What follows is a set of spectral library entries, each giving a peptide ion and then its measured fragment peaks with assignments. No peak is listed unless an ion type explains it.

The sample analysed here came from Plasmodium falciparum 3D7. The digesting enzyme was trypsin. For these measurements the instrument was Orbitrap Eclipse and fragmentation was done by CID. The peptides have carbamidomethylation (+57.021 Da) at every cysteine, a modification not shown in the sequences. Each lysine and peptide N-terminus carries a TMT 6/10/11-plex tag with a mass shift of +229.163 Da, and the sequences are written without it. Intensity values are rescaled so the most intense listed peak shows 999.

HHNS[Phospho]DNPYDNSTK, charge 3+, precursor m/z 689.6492
367.229	149	b1
376.276	313	y1
401.693	163	b5-H3PO4++
450.682	129	b5++
458.715	308	b6-H3PO4++
477.324	587	y2
504.288	168	b2
507.242	155	b7-H3PO4++
507.703	667	b6++
518.269	202	y7-H2O++
518.764	218	y7-NH3++
527.275	834	y7++
556.230	227	b7++
564.356	446	y3
584.296	235	y8++
588.773	181	b8-H3PO4++
637.764	398	b8++
646.286	653	b9-H3PO4++
678.398	999	y4
703.308	158	b10-H3PO4++
752.296	368	b10++
776.401	137	y5-NH3
786.807	293	b11-H2O++
793.426	798	y5
795.812	173	b11++
802.378	148	b5-H3PO4
900.356	299	b5
916.422	281	b6-H3PO4
956.488	162	y6
1014.399	578	b6
1053.541	335	y7
Match confidence: 99%

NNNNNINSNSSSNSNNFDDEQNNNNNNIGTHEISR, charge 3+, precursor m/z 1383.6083
504.279	130	y4
641.337	213	y5
686.344	112	b4
799.405	999	y7
912.490	259	y8
913.474	480	b6
918.920	226	y16-NH3++
927.428	214	y16++
927.929	269	y16++ iso1
976.430	151	y17-NH3++
976.931	228	y17-NH3++ iso1
984.942	218	y17++
985.443	365	y17++ iso1
1026.534	210	y9
1027.517	537	b7
1114.545	113	b8
1140.576	164	y10
1228.589	221	b9
1254.618	184	y11
1315.620	168	b10
1368.659	130	y12
1603.725	121	b13
Match confidence: 99%

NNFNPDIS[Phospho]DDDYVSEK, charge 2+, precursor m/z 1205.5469
592.351	237	y3
605.325	159	b3
702.342	113	b4-NH3
719.368	755	b4
854.483	605	y5
914.423	191	b6-NH3
931.448	943	b6
969.510	409	y6
1044.532	207	b7
1045.534	209	b7 iso1
1084.537	428	y7
1113.554	114	b8-H3PO4
1228.581	222	b9-H3PO4
1229.583	275	b9-H3PO4 iso1
1268.586	164	y9-H3PO4
1269.589	198	y9-H3PO4 iso1
1343.608	190	b10-H3PO4
1344.610	253	b10-H3PO4 iso1
1366.563	109	y9
1367.566	128	y9 iso1
1381.671	694	y10-H3PO4
1382.673	999	y10-H3PO4 iso1
1458.635	223	b11-H3PO4
1459.637	393	b11-H3PO4 iso1
1479.657	137	y10
1480.655	184	y10 iso1
1593.749	391	y12-H3PO4
1691.737	167	y12
1692.730	299	y12 iso1
Match confidence: 99%

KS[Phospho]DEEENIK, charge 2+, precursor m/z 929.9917
376.275	386	y1
489.360	154	y2
587.428	601	b1
603.403	361	y3
656.449	183	b2-H3PO4
732.445	239	y4
771.476	729	b3-H3PO4
843.476	150	y5-H2O
861.488	223	y5
869.453	255	b3
972.520	719	y6-H2O
990.530	828	y6
1029.562	216	b5-H3PO4
1105.557	204	y7
1158.605	318	b6-H3PO4
1174.579	999	y8-H3PO4
1272.647	319	b7-H3PO4
1385.732	480	b8-H3PO4
Match confidence: 99%